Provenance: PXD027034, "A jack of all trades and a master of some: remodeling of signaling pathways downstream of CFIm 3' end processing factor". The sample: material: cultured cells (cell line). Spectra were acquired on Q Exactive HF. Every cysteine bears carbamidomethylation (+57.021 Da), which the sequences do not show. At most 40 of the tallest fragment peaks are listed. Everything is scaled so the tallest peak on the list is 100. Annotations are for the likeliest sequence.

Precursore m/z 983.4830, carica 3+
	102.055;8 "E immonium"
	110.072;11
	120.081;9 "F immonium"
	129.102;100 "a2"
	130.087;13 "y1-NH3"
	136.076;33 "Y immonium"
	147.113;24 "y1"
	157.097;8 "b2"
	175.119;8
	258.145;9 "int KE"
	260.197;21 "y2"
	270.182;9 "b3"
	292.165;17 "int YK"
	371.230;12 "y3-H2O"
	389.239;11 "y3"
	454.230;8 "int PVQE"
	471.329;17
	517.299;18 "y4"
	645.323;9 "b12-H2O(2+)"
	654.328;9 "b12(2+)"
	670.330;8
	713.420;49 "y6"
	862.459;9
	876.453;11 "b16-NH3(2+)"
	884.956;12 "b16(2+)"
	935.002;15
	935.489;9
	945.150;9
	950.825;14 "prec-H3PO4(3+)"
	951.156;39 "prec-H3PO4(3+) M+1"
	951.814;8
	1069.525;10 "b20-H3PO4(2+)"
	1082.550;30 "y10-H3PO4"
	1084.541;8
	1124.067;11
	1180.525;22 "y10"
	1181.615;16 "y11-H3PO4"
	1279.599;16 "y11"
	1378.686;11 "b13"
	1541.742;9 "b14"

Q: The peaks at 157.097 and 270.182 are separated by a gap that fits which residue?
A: The gap equals 113.085 and corresponds to leucine or isoleucine (L/I), which has a residue mass of 113.084.

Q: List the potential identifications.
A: {"VGLSTFKETENTAYKVGNES[+79.9663]PVQELK": 0.99}

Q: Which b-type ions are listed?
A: b2, b3, b12, b13, b14 and b16.